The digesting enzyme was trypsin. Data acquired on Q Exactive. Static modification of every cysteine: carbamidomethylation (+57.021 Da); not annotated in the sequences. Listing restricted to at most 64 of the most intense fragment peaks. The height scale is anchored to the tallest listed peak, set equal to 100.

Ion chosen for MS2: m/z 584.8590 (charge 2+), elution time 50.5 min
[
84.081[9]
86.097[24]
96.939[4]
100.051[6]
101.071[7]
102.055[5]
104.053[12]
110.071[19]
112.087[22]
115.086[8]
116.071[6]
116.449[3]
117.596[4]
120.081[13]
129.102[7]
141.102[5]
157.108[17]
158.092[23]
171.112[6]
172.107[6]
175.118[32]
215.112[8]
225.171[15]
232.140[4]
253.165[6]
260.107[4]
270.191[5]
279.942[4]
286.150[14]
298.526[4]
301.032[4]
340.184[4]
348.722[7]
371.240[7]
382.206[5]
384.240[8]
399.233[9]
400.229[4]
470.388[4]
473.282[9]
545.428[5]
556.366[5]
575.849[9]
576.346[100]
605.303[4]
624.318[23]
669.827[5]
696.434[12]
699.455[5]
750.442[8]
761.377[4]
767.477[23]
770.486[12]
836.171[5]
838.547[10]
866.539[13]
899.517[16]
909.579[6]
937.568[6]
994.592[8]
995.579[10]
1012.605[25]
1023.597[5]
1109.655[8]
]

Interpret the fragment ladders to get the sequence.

For precursor m/z 584.8590 and charge 2+: neutral mass 1167.703 Da.

The y ladder begins at 19.018 (water plus a proton) and is read from the C-terminus:
y1 175.118: +156.100 = R
y2 232.140: +57.022 = G
y(n) 473.282: +241.142 = a gap (could be L/I + Q, in either order)
y(n) 699.455: +226.173 = perhaps L/I + L/I
y(n) 770.486: +71.031 = A
y(n) 899.517: +129.031 = E
y(n) 1012.605: +113.088 = L/I
From the end of the y ladder to the whole peptide (MH+): 156.11 = R

b ions, from the N-terminus, starting at a proton (1.007):
b2 270.191: +269.184 = a gap (could be L/I + R, in either order)
b3 399.233: +129.042 = E
b(n) 696.434: +297.201 = a gap, left open
b(n) 767.477: +71.043 = A
b(n) 866.539: +99.062 = V
b(n) 937.568: +71.029 = A
b(n) 994.592: +57.024 = G
Gap from the last b ion to MH+ - H2O: 156.11 = R

These steps get as far as RLEA[226.173 Da]AVAGR, leaving the gaps open. L stands for leucine or isoleucine, which have the same mass.

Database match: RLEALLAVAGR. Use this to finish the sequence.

LL weighs 226.168, for the gap of 226.173.
Its calculated mass is 1167.709 Da, and the precursor gives 1167.703.

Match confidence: 99%
Peak identities: 576.346 precursor-NH3^2 | 175.118 y1 | 1012.605 y10 | 86.097 imm. L/I | 767.477 b7 | 158.092 y1-NH3 | 112.087 imm. R-NH3 | 157.108 y1-H2O | 899.517 y9 | 286.150 y3-NH3 | 866.539 b8 | 770.486 y8 | 696.434 b6 | 838.547 a8 | 995.579 y10-NH3 | 399.233 b3 | 575.849 precursor-H2O^2 | 473.282 y5 | 994.592 b10 | 384.240 b7^2 | 215.112 y2-NH3 | 750.442 b7-NH3 | 348.722 b6^2 | 371.240 a3 | 253.165 b2-NH3 | 937.568 b9 | 171.112 AV internal | 909.579 a9 | 382.206 b3-NH3 | 699.455 y7 | 270.191 b2 | 102.055 imm. E | 232.140 y2